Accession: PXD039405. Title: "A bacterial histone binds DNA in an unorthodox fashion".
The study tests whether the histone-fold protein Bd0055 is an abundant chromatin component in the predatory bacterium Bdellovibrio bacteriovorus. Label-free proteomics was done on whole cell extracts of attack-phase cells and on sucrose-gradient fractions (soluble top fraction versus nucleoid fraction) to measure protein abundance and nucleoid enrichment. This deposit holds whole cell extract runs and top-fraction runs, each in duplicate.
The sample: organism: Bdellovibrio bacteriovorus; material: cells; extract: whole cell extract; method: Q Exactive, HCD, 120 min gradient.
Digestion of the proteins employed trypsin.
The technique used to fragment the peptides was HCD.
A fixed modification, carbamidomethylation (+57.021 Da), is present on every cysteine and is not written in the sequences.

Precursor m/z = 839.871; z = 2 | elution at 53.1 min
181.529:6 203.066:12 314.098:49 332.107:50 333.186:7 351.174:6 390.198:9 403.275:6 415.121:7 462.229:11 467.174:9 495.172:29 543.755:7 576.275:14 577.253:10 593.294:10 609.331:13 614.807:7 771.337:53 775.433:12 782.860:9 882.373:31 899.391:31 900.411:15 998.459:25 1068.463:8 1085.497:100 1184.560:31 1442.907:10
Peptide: DSEYVSVQGHDETGR, probability 0.99
PTMs: none; Chemical formula: C68H103N21O29; Calculated monoisotopic mass: 1677.7231 Da; Intensity explained: 78%; Measured neutral mass: 1677.727 Da; Order not fixed by the main ion series: D1-S2, G9-H10, T13-R15
What each peak is:
1085.497	y(10)
771.337	y(7)
332.107	b(3)
314.098	b(3)-H2O
1184.560	y(11)
882.373	y(8)-NH3
899.391	y(8)
495.172	b(4)
998.459	y(9)
203.066	b(2)
462.229	y(4)
577.253	y(5)
467.174	a(4)
1068.463	y(10)-NH3
333.186	y(3)